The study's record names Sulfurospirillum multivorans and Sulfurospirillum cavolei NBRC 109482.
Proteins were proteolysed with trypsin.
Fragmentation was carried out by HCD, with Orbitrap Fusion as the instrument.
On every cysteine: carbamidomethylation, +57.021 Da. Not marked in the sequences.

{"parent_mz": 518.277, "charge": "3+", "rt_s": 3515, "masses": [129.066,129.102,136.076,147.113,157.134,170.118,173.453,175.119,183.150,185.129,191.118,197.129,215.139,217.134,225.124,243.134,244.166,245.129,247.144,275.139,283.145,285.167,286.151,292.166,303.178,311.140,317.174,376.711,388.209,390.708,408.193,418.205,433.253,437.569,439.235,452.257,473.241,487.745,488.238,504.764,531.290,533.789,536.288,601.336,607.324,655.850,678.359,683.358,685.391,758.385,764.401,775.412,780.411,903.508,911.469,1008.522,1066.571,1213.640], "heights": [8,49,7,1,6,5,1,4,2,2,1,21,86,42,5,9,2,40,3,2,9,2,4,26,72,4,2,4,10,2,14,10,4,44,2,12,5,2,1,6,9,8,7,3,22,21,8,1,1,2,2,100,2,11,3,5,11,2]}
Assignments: y(1) at 175.119, y(2) at 303.178, y(3) at 418.205, y(4) at 531.290, y(5) at 678.359, y(6) at 775.412, y(6)(2+) at 388.209, y(7) at 903.508, y(7)(2+) at 452.257, y(8) at 1066.571, y(8)(2+) at 533.789, y(9) at 1213.640, y(9)(2+) at 607.324, y(10)(2+) at 655.850, y(10)(3+) at 437.569, b(2) at 243.134, y(2)-H2O at 285.167, y(2)-NH3 at 286.151, y(6)-NH3 at 758.385, b(2)-H2O at 225.124, a(2) at 215.139, int PF-CO at 217.134, int PF at 245.129, int FY-CO at 283.145, int YK at 292.166, int FY at 311.140, int PFY at 408.193, int FYK at 439.235, int PFID at 473.241, int PFYK at 536.288, int PFYKPF at 780.411, immonium Y at 136.076
Candidate: EIPFYKPFIDQR
Probability correct: 0.99
Elemental formula: C75H109N17O19; Calculated monoisotopic mass: 1551.8086 Da; Share of listed intensity explained: 81%; Cleavages seen: 10 of 11; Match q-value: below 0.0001; Protein match: 3-amino-5-hydroxybenzoic acid synthase family protein (SMUL_1930, A0AA86E021); Location: 3-14; Organism: Sulfurospirillum multivorans; Order not shown by the fragments: E1-I2